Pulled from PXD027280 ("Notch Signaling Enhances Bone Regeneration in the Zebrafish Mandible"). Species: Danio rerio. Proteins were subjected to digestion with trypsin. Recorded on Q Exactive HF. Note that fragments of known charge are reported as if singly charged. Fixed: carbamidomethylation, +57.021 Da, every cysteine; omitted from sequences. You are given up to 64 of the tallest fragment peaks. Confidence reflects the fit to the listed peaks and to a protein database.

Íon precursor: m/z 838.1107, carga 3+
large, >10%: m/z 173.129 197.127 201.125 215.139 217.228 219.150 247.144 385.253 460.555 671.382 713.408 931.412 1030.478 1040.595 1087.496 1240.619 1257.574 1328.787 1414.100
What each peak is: y12 (1328.787), y13^2+ +P (713.408), b9 (931.412), b10 +V (1030.478), b11 +G (1087.496)
First choice: SSGREEGLDVGPPEVLSTLSELLK [60%]; or none of these [40%]